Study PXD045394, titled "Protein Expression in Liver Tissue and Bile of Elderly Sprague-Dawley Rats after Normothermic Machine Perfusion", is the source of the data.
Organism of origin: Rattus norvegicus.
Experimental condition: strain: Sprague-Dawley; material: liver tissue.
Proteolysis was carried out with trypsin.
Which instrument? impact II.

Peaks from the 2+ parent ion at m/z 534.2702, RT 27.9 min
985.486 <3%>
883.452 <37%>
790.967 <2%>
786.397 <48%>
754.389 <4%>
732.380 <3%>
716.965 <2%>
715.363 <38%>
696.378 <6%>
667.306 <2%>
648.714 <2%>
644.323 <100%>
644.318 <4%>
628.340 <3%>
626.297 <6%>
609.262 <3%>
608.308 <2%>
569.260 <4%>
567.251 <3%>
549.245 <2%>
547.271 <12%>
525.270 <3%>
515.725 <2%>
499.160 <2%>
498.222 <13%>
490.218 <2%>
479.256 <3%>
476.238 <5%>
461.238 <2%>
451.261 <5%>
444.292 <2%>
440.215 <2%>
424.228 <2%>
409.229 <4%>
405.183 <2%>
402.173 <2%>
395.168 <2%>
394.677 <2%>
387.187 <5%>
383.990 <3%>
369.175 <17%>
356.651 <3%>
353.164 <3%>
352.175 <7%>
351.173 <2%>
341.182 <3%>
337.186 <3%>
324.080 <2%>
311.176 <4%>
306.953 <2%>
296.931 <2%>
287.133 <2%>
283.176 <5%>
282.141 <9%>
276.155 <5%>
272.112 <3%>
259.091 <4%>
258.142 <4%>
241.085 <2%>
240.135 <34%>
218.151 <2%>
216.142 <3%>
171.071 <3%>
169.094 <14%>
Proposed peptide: [+42.0106]-AAPAAPAAEEK 99%
Modifications: acetylation on the N-terminus
Theoretical neutral mass: 1066.5295 Da
Matched intensity: 69%
Bond coverage: 7 of 10
Protein: 1,4-alpha-glucan branching enzyme (Gbe1, A0A0G2JTB2)
Position in protein: 2-12
Precursor neutral mass: 1066.526 Da
Stretches of unproven order: A1-A2, A8-E9, E10-K11
Peak annotations:
mz,ion
240.135,int(APA)
258.142,y2-H2O
259.091,int(EE)
276.155,y2
282.141,b3
337.186,int(PAAP)
369.175,int(PAAE)
387.187,y3-H2O
476.238,y4
498.222,int(PAAEE)
525.270,precursor-H2O(2+)
547.271,y5
644.323,y6
715.363,y7
786.397,y8
883.452,y9